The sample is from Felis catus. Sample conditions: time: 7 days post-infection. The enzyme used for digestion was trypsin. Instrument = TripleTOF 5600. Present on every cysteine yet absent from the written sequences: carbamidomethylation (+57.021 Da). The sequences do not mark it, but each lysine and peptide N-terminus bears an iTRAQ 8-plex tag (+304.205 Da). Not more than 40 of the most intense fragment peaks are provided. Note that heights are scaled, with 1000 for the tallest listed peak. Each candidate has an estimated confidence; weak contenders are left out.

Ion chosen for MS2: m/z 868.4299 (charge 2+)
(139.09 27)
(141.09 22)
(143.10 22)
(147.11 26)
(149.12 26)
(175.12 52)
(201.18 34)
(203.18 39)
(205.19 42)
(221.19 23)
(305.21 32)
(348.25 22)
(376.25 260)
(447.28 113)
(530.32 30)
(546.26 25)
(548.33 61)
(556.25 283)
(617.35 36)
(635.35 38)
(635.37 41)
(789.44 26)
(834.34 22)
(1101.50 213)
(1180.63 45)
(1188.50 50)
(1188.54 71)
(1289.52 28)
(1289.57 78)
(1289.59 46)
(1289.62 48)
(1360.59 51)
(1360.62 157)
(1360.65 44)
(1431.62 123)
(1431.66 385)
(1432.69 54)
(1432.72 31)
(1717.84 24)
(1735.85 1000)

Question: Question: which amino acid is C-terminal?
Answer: Arginine, R.

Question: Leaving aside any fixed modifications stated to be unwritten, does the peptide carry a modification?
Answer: No, there is none to report.

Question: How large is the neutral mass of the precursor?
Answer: 1734.845 Da [(m/z − 1.00728) × 2].

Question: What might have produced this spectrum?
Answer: AATSPGIYDMSYR (very high)

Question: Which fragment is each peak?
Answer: y1 +R at 175.12; y4 +MSY at 556.25; y6 +YD at 834.34; y9 +PGI at 1101.50; y10 +S at 1188.54; y11 +T at 1289.59; y12 +A at 1360.62; b1 +A at 376.25; b2 +A at 447.28; b3 +T at 548.33; b4 +S at 635.37; b6 +PG at 789.44; b9 +IYD at 1180.63; b3-H2O at 530.32; b4-H2O at 617.35; a1 at 348.25; precursor at 1735.85; int(PGIYD) at 546.26; intact tag at 305.21